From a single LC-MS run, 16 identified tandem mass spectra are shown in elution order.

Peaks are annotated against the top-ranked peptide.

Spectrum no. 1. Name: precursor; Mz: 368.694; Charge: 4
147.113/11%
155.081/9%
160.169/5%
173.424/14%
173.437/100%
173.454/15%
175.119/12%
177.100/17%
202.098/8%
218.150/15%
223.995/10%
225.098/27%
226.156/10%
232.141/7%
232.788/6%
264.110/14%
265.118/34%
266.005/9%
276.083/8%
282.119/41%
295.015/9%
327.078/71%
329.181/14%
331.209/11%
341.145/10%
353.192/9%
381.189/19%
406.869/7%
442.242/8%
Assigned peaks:
147.11,y1
218.15,y2
225.10,b2
264.11,b3-H2O
282.12,b3
329.18,y3-H2O
341.15,internal-PEN
353.19,a4
381.19,b4
Assignment: SHGVPENIYKEAK
Estimated probability: 90%
Lower-ranked matches: none in contention

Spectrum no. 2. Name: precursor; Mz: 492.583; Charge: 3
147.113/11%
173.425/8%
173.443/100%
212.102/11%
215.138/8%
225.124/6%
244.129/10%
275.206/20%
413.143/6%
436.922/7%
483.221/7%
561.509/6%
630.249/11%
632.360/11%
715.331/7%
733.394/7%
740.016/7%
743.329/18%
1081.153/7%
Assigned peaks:
147.11,y1
275.21,y2
630.25,b5
632.36,y5
715.33,a6
743.33,b6
Assignment: DNDRELTELDKK
Estimated probability: 90%
Lower-ranked matches: none in contention

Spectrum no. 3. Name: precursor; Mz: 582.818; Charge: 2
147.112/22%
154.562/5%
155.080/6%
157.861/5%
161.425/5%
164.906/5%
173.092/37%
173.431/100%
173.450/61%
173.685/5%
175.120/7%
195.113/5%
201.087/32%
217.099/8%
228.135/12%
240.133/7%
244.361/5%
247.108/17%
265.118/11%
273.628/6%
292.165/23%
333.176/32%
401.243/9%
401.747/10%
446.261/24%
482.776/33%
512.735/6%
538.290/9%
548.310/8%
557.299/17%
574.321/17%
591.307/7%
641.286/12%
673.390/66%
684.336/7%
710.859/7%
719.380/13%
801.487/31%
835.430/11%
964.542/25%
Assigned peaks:
147.11,y1
173.09,a2
201.09,b2
228.14,internal-VQ
292.17,internal-YK
333.18,y3
401.24,y7^2
446.26,y4
482.78,y8^2
538.29,y9-H2O^2
557.30,y5-NH3
574.32,y5
591.31,b5
673.39,y6
719.38,b6
801.49,y7
964.54,y8
Assignment: AEYKVQIGEK
Estimated probability: 99%
Lower-ranked matches: none in contention

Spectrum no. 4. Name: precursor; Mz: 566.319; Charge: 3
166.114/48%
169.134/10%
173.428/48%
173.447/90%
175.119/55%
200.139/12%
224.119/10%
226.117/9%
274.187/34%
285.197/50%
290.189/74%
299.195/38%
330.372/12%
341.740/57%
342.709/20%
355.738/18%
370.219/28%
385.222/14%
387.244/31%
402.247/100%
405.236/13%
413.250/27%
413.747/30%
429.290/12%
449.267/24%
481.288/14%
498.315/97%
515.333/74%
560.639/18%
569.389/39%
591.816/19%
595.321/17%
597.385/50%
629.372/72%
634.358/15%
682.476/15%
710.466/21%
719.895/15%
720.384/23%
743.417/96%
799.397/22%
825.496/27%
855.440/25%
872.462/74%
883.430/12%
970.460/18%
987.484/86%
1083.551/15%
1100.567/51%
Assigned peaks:
175.12,y1
274.19,y2
290.19,b5-H2O^2
299.20,b5^2
355.74,b6^2
370.22,b3
385.22,y3-NH3
402.25,y3
413.25,b7^2
481.29,b4-NH3
498.32,b4
515.33,y4
560.64,parent-NH3^3
569.39,a5
591.82,b10^2
597.39,b5
629.37,y5
682.48,a6
710.47,b6
743.42,y6
825.50,b7
855.44,y7-NH3
872.46,y7
970.46,y8-NH3
987.48,y8
1083.55,y9-NH3
1100.57,y9
Assignment: RVNKVLDENNIQVR
Estimated probability: 99%
Lower-ranked matches: none in contention

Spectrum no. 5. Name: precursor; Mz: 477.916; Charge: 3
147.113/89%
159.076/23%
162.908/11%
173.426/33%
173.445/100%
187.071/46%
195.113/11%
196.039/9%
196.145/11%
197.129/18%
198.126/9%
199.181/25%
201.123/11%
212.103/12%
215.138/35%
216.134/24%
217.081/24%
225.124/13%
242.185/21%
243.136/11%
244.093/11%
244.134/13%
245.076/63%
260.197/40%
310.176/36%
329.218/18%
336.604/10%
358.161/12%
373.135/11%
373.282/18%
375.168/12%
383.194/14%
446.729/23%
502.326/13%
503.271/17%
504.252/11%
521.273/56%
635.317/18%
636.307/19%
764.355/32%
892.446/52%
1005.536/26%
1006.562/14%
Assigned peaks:
147.11,y1
198.13,b2-H2O
216.13,b2
242.19,y2-H2O
260.20,y2
329.22,b3
373.28,y3
502.33,y4
Assignment: SKLDENNEEILK
Estimated probability: 99%
Lower-ranked matches: none in contention

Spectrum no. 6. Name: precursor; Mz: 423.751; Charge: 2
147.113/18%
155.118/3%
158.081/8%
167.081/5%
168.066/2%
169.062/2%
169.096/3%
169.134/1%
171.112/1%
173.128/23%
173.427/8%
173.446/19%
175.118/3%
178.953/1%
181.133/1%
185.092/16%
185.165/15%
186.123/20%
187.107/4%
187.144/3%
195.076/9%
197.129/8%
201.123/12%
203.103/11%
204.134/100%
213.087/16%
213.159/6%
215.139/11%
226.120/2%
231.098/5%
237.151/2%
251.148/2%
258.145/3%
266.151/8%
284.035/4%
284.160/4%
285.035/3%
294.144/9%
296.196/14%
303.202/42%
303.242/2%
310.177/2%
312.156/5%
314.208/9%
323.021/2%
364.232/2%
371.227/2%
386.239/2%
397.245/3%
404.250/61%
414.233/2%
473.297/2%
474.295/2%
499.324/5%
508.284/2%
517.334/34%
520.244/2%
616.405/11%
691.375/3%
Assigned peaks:
147.11,y1
173.13,internal-TV-CO
185.17,internal-VI-CO
186.12,y2-H2O
187.11,y2-NH3
187.14,internal-IT-CO
197.13,internal-IT-H2O
201.12,internal-TV
203.10,a2
204.13,y2
213.09,b2-H2O
213.16,internal-VI
215.14,internal-IT
231.10,b2
258.15,internal-TVG
296.20,internal-TVI-H2O
303.20,y3
312.16,b3-H2O
314.21,internal-TVI
371.23,internal-ITVG
386.24,y4-H2O
404.25,y4
499.32,y5-H2O
517.33,y5
616.41,y6
Assignment: ETVITVGK
Estimated probability: 99%
Lower-ranked matches: none in contention

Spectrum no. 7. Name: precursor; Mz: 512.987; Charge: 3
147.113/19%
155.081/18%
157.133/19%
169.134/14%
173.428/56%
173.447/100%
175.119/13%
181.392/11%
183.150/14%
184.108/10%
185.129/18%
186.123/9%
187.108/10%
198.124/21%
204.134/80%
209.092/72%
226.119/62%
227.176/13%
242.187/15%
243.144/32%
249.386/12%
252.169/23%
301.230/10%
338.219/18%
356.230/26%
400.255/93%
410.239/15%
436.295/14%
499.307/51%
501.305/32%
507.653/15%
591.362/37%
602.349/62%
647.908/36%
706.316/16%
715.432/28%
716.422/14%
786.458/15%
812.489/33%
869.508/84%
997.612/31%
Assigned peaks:
147.11,y1
155.08,internal-GP
157.13,internal-IA-CO
185.13,internal-IA
186.12,y2-H2O
187.11,y2-NH3
204.13,y2
226.12,b2-NH3
242.19,internal-KI
243.14,b2
338.22,b3-H2O
356.23,b3
400.26,y4
410.24,b4-NH3
499.31,y10^2
501.31,y5
591.36,y12^2
602.35,y6
647.91,y13^2
715.43,y7
812.49,y8
869.51,y9
997.61,y10
Assignment: NKIAIKGPITTPVGK
Estimated probability: 99%
Lower-ranked matches: none in contention

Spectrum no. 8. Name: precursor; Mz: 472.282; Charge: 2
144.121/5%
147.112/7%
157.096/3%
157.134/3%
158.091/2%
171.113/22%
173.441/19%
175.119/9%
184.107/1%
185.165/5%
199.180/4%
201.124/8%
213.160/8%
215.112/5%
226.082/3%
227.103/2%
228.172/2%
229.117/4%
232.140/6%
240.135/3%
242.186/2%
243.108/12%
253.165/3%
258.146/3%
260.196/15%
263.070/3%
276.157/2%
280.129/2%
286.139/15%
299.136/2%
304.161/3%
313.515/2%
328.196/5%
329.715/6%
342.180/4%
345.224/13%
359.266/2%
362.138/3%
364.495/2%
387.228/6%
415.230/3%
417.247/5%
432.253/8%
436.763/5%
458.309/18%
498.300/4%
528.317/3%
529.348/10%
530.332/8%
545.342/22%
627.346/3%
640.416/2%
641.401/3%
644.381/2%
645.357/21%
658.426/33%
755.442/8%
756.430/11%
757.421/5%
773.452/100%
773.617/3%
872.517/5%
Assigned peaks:
147.11,y1
171.11,b2
201.12,internal-DL-CO
229.12,internal-DL
258.15,a3
276.16,y2
286.14,b3
329.72,y5^2
387.23,y6^2
415.23,y3-NH3
432.25,y3
436.76,y7^2
498.30,internal-DLLR
528.32,y4-NH3
545.34,y4
640.42,y5-H2O
641.40,y5-NH3
658.43,y5
755.44,y6-H2O
756.43,y6-NH3
773.45,y6
872.52,y7
Assignment: AVDLLREK
Estimated probability: 99%
Lower-ranked matches: none in contention

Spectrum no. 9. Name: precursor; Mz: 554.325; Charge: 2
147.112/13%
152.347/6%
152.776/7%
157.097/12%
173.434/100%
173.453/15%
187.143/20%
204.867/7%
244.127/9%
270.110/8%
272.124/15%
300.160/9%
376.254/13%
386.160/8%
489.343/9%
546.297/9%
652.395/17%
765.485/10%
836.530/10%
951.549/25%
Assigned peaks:
147.11,y1
157.10,b2
244.13,a3
272.12,b3
376.25,y3
489.34,y4
652.40,y5
765.49,y6
836.53,y7
951.55,y8
Assignment: GVDALYLTKK
Estimated probability: 99%
Lower-ranked matches: none in contention

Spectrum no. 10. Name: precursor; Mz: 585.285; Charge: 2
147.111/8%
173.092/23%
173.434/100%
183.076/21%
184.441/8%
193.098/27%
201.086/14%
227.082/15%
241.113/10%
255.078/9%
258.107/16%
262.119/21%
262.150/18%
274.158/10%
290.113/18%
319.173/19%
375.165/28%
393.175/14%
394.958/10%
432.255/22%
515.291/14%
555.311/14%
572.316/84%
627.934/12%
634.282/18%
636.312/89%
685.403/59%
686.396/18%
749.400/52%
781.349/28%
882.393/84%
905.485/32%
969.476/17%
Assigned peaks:
173.09,a2
183.08,b2-H2O
201.09,b2
258.11,b3
262.15,y2
319.17,y3
432.26,y4
515.29,y5-CH4SO
572.32,y6-CH4SO
636.31,y6
749.40,y7
905.49,y9-CH4SO
969.48,y9
Assignment: EAGYIGM[Oxidation]IGSR
Estimated probability: 99%
Lower-ranked matches: none in contention

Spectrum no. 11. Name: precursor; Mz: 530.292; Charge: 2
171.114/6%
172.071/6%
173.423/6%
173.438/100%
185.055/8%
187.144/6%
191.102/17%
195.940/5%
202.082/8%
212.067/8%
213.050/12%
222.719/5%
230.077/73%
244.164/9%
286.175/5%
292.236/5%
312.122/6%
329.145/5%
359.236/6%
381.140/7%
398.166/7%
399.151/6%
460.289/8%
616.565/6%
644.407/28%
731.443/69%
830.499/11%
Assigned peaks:
202.08,a2
212.07,b2-H2O
213.05,b2-NH3
230.08,b2
286.18,internal-IAT
312.12,b3-NH3
329.15,b3
359.24,y3
398.17,b4-H2O
399.15,b4-NH3
460.29,y4
644.41,y6
731.44,y7
830.50,y8
Assignment: DNVSIATIAR
Estimated probability: 99%
Lower-ranked matches: none in contention

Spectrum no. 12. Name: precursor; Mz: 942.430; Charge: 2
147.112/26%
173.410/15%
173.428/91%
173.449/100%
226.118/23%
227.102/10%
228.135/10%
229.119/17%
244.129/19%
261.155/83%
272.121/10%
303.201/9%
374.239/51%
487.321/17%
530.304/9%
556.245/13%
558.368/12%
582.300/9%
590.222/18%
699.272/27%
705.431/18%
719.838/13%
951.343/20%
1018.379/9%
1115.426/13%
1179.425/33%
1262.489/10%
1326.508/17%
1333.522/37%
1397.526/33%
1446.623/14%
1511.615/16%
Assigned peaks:
147.11,y1
228.14,internal-LN
229.12,b2
244.13,y2-NH3
261.16,y2
374.24,y3
487.32,y4
558.37,y5
590.22,b10^2
699.27,b6
705.43,y6
1115.43,b10-CH4SO
1179.43,b10
1262.49,b11-CH4SO
1326.51,b11
1397.53,b12
1446.62,b13-CH4SO
Assignment: VEM[Oxidation]AHDYSDDFAILNK
Estimated probability: 99%
Lower-ranked matches: none in contention

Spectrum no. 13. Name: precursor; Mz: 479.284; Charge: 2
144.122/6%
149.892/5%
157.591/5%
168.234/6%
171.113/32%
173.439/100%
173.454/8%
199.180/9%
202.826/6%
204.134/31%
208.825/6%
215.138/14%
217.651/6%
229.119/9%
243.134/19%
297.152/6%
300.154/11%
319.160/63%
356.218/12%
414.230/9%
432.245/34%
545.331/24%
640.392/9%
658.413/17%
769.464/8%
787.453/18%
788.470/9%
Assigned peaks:
171.11,b2
204.13,y2
215.14,internal-EL-CO
229.12,internal-VE
243.13,internal-EL
300.15,b3
319.16,y3
356.22,internal-ELL
414.23,y4-H2O
432.25,y4
545.33,y5
658.41,y6
787.45,y7
Assignment: AVELLLDGK
Estimated probability: 99%
Lower-ranked matches: none in contention

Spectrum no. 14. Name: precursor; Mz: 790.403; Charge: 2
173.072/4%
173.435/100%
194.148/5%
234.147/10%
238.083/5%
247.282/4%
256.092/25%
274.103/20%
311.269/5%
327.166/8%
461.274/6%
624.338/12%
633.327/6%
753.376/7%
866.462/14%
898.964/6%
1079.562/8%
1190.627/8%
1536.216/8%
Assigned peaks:
234.15,y2
256.09,b3-H2O
274.10,b3
461.27,y4
624.34,y5
753.38,y6
866.46,y7
1079.56,y9
1190.63,y10-NH3
Assignment: DGTVQNVLEYNISK
Estimated probability: 99%
Lower-ranked matches: none in contention

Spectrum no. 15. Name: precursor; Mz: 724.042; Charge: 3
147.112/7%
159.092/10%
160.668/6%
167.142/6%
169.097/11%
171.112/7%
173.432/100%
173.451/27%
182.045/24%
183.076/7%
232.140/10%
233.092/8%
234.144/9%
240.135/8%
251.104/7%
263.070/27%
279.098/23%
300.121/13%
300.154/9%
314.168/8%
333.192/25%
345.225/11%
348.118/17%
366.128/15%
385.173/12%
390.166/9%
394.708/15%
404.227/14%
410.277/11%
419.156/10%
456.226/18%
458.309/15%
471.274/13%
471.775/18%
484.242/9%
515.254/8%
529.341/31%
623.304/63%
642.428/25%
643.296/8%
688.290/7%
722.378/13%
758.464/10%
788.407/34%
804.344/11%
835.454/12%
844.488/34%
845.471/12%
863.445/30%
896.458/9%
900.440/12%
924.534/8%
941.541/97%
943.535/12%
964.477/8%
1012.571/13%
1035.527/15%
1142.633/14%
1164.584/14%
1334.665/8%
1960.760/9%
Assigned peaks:
232.14,y2
263.07,b2
300.12,internal-PSD
300.15,internal-DIA
314.17,internal-AIE
345.23,y3
385.17,internal-EAPS
410.28,internal-KPAI
458.31,y4
471.27,y9^2
484.24,internal-PSDIA
515.25,b9^2
529.34,y5
642.43,y6
844.49,y8
900.44,b8
941.54,y9
1012.57,y10
Assignment: DM[Oxidation]VEKPAIEEAPSDIAILGR
Estimated probability: 99%
Lower-ranked matches: none in contention

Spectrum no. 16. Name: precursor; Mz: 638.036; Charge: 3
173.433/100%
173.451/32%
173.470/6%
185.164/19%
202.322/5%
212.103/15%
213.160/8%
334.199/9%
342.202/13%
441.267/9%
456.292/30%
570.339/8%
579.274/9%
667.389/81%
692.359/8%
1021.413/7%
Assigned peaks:
185.16,a2
212.10,internal-PN
213.16,b2
334.20,y6^2
342.20,b3
441.27,b4
456.29,y4
570.34,y5
667.39,y6
Assignment: VLEVIKETGYIPNPLAR
Estimated probability: 90%
Lower-ranked matches: none in contention

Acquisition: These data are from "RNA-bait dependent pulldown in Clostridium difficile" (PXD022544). Sampled organism(s): Clostridioides difficile 630. Sample details: strain: 630; material: cell lysate; extract: RNA-bait pull-down eluate (streptavidin beads). Proteins were subjected to digestion with trypsin. Instrument: Orbitrap Fusion, HCD.